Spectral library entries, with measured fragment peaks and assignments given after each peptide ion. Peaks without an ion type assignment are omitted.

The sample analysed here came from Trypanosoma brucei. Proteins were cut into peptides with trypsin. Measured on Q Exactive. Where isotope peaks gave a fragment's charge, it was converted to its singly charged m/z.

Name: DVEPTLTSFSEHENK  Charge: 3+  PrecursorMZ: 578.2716
```
102.055; 0.14 (E immonium)
110.072; 0.12 (H immonium)
120.081; 0.39 (F immonium)
129.103; 0.37 (y(1)-H2O)
130.087; 0.07 (y(1)-NH3)
147.113; 0.15 (y(1))
187.108; 1.00 (a(2))
215.103; 0.28 (b(2))
261.156; 0.03 (y(2))
527.259; 0.05 (y(4))
646.807; 0.03 (y(11)++)
695.334; 0.07 (y(12)++)
743.330; 0.07 (y(6))
890.386; 0.03 (y(7))
977.430; 0.24 (y(8))
1078.479; 0.08 (y(9))
```
Match confidence: very strong

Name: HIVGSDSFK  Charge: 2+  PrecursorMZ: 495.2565
```
110.072; 1.00 (H immonium)
120.081; 0.17 (F immonium)
129.103; 0.77 (y(1)-H2O)
130.087; 0.12 (y(1)-NH3)
147.113; 0.22 (y(1))
185.165; 0.12 (int(IV-CO))
213.160; 0.03 (int(IV))
223.156; 0.83 (a(2))
251.150; 0.51 (b(2))
294.181; 0.07 (y(2))
332.209; 0.08 (b(3)-H2O)
381.215; 0.12 (y(3))
609.303; 0.04 (b(6))
640.294; 0.12 (y(6))
696.330; 0.05 (b(7))
739.362; 0.31 (y(7))
852.448; 0.10 (y(8))
```
Match confidence: very strong